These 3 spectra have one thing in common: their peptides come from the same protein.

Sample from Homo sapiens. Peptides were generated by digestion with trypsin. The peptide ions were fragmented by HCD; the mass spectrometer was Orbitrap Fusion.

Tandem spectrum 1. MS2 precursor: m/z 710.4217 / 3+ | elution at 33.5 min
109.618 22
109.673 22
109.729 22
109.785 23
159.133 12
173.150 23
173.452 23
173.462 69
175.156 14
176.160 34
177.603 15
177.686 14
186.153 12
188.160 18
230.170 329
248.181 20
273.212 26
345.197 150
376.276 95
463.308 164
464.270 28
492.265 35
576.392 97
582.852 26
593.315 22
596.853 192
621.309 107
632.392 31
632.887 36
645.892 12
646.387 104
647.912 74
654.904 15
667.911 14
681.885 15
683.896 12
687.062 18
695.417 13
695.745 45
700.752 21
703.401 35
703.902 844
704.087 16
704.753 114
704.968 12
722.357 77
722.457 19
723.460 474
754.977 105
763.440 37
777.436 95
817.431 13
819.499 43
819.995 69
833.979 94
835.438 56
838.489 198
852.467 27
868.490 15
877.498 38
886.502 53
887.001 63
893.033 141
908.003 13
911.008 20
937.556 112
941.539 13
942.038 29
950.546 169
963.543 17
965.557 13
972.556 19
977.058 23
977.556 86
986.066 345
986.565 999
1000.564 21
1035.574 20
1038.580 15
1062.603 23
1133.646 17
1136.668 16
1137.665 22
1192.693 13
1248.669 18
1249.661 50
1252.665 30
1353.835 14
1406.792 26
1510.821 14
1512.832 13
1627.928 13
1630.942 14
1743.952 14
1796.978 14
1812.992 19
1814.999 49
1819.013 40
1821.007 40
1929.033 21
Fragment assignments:
tag ion	230.170
b1	345.197
y1	376.276
y2	463.308
a2	464.270
b2	492.265
y3	576.392
a3	593.315
b6++	596.853
b3	621.309
b7++	646.387
y7++	647.912
b8++	703.902
b4	722.357
y4	723.460
y9++	754.977
b9++	777.436
b5-H2O	817.431
y10++	819.499
y10++ isotope	819.995
b10++	833.979
b5	835.438
y5	838.489
b11-H2O++	868.490
b11++	877.498
y11++	893.033
y6	937.556
b6	1192.693
b8	1406.792
Possible identities:
  [TMT6plex]-DFETLK[TMT6plex]VDFLSK[TMT6plex] [secure]

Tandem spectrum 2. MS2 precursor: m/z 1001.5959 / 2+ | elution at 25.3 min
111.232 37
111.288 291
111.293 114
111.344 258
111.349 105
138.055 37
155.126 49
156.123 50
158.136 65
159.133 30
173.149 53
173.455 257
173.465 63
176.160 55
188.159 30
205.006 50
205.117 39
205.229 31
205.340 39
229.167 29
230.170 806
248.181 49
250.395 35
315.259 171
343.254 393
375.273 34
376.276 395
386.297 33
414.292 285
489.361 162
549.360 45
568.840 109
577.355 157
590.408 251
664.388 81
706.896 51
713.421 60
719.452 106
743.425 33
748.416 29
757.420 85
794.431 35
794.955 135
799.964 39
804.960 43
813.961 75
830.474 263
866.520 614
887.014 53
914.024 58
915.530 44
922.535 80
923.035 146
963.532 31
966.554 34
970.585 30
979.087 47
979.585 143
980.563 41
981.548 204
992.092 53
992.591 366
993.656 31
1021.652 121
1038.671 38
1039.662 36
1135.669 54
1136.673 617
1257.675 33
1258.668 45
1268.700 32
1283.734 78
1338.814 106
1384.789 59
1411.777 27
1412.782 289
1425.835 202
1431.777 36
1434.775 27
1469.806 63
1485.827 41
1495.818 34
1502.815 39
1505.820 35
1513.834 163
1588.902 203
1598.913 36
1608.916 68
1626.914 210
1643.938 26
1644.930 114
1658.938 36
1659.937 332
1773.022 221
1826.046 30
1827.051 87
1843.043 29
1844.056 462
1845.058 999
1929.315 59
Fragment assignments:
tag ion	230.170
a1	315.259
b1	343.254
y1	376.276
a2	386.297
b2	414.292
y2	489.361
a3	549.360
b6++	568.840
b3	577.355
y3	590.408
b4	664.388
b8++	706.896
y8++	713.421
y4	719.452
b9-H2O++	748.416
b9++	757.420
y9++	794.955
b10-H2O++	804.960
b10++	813.961
y10++	830.474
y5	866.520
y6-H2O	963.532
y6	981.548
precursor-H2O++	992.591
a5	993.656
b5	1021.652
b6	1136.673
b7	1283.734
y7	1338.814
a8	1384.789
b8	1412.782
y8	1425.835
b9-H2O	1495.818
b9	1513.834
y9	1588.902
a10	1598.913
b10-H2O	1608.916
b10	1626.914
y10	1659.937
Possible identities:
  [TMT6plex]-IAYSK[TMT6plex]DFETLK[TMT6plex] [secure]

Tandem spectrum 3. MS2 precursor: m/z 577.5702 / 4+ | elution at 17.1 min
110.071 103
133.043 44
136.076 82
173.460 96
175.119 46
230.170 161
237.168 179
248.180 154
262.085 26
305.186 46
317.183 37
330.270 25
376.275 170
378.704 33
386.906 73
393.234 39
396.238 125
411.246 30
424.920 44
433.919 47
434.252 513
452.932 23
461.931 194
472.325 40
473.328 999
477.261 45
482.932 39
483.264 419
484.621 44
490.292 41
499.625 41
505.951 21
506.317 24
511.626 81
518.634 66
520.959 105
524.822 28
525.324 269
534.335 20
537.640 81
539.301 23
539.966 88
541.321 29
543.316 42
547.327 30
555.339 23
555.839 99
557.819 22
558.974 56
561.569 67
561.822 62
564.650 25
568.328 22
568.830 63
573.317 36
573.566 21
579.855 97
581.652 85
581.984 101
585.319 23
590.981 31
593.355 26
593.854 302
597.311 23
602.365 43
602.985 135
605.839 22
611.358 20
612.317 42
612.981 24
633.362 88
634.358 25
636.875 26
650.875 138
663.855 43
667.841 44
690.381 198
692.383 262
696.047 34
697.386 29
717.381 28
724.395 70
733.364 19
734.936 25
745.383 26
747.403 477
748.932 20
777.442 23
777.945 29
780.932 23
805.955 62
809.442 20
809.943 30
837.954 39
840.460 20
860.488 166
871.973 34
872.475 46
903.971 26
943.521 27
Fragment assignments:
imm. H	110.071
imm. C(cam)	133.043
imm. Y	136.076
tag ion	230.170
y2++	237.168
internal NM[Oxidation]	262.085
y3++	317.183
y1	376.275
b1	393.234
b6+++	396.238
b7+++	434.252
y2	473.328
b8+++	483.264
b2	506.317
b9+++	520.959
b5++	525.324
y10+++	539.301
b10+++	539.966
b11+++	558.974
precursor-CH4SO++++	561.569
precursor-CH4SO++++ isotope	561.822
precursor-NH3++++	573.317
precursor-NH3++++ isotope	573.566
b6++	593.854
b12+++	612.317
y3	633.362
b7++	650.875
y4	690.381
b4	692.383
b8++	724.395
y5	747.403
b9++	780.932
b10++	809.442
b10++ isotope	809.943
b11++	837.954
y6	860.488
y7-CH4SO	943.521
Possible identities:
  [TMT6plex]-YIADK[TMT6plex]HNM[Oxidation]LGGC[Carbamidomethyl]PK[TMT6plex] [secure]

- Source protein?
  Glutathione S-transferase class-mu 26 kDa isozyme (P08515, Schistosoma japonicum).

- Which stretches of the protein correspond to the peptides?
  YIADKHNMLGGCPK (74-87), IAYSKDFETLK (109-119), DFETLKVDFLSK (114-125).

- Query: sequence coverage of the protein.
  The sequence coverage is 31 of 218 residues, equal to 14%.